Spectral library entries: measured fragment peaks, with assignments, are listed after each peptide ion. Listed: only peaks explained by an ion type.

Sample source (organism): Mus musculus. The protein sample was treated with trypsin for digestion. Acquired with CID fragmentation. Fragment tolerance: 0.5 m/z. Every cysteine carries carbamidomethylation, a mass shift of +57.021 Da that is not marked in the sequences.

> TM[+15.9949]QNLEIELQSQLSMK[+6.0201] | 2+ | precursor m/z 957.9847
371.26(28%) [y3], 377.14(7%) [b3], 484.21(11%) [y4], 491.08(6%) [b4], 586.19(11%) [b5-H2O], 604.24(27%) [b5], 605.10(10%) [b5 M+1], 612.33(16%) [y5], 681.30(5%) [y6-H2O], 699.27(81%) [y6]
700.19(13%) [y6 M+1], 715.22(16%) [b6-H2O], 716.26(26%) [b6-NH3], 717.26(5%) [b6-NH3 M+1], 733.36(21%) [b6], 734.24(6%) [b6 M+1], 809.47(5%) [y7-H2O], 827.36(50%) [y7], 829.28(24%) [b7-NH3], 830.31(7%) [b7-NH3 M+1]
846.37(30%) [b7], 847.38(5%) [b7 M+1], 923.50(7%) [y8-NH3], 940.57(65%) [y8], 941.50(16%) [y8 M+1], 949.20(10%) [prec-H2O²⁺], 975.51(11%) [b8], 1051.49(5%) [y9-H2O], 1069.49(100%) [y9], 1070.55(50%) [y9 M+1]
1088.42(18%) [b9], 1089.51(7%) [b9 M+1], 1182.63(69%) [y10], 1183.66(36%) [y10 M+1], 1198.63(4%) [b10-H2O], 1199.50(6%) [b10-NH3], 1200.61(5%) [b10-NH3 M+1], 1216.54(26%) [b10], 1217.54(18%) [b10 M+1], 1286.58(5%) [b11-NH3]
1293.66(12%) [y11-H2O], 1303.55(7%) [b11], 1304.63(5%) [b11 M+1], 1311.67(68%) [y11], 1312.63(38%) [y11 M+1], 1414.68(6%) [b12-NH3], 1424.76(15%) [y12], 1425.79(12%) [y12 M+1], 1431.61(12%) [b12], 1432.61(7%) [b12 M+1]
1526.80(5%) [b13-H2O], 1527.74(8%) [b13-NH3], 1538.72(17%) [y13], 1539.83(8%) [y13 M+1], 1544.70(25%) [b13], 1545.70(16%) [b13 M+1], 1631.77(5%) [b14], 1632.71(5%) [b14 M+1], 1666.81(15%) [y14], 1667.79(10%) [y14 M+1]
1762.87(6%) [b15]
Confidence: secure

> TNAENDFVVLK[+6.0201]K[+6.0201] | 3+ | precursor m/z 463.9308
199.10(2%) [b2-NH3], 216.15(10%) [b2], 373.31(5%) [y6²⁺], 399.20(4%) [b4-NH3], 446.31(3%) [b8²⁺], 458.06(3%) [prec-H2O³⁺], 488.00(19%) [y8²⁺], 499.33(8%) [y4], 500.30(1%) [y4 M+1], 552.32(8%) [y9²⁺ or b10²⁺]
588.07(100%) [y10²⁺], 598.38(4%) [y5], 645.08(15%) [y11²⁺ or b6]
Confidence: secure

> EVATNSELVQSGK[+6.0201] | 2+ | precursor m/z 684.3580
201.28(6%) [a2], 229.20(9%) [b2], 297.23(50%) [y3], 300.28(8%) [b3], 383.21(37%) [b4-H2O], 401.12(5%) [b4], 407.21(13%) [y4-H2O], 425.26(100%) [y4], 524.27(77%) [y5], 525.42(13%) [y5 M+1]
570.52(42%) [y11²⁺], 584.28(40%) [b6-H2O], 637.38(64%) [y6], 638.34(7%) [y6 M+1], 675.60(28%) [prec-H2O²⁺], 713.30(13%) [b7-H2O], 766.41(21%) [y7], 767.53(10%) [y7 M+1], 826.42(20%) [b8-H2O], 853.48(49%) [y8]
854.45(27%) [y8 M+1], 925.46(48%) [b9-H2O], 943.59(13%) [b9], 944.59(9%) [b9 M+1], 949.66(7%) [y9-H2O], 967.64(25%) [y9], 1054.51(12%) [b10-NH3], 1068.59(34%) [y10], 1069.56(20%) [y10 M+1], 1071.50(8%) [b10]
1139.56(51%) [y11], 1140.58(36%) [y11 M+1], 1158.55(6%) [b11]
Confidence: secure

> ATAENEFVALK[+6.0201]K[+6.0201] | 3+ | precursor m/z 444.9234
145.16(3%) [a2], 173.06(6%) [b2], 421.34(2%) [y11³⁺], 439.05(12%) [prec-H2O³⁺], 545.26(7%) [y9²⁺], 581.07(100%) [y10²⁺], 631.30(5%) [y11²⁺]
Confidence: secure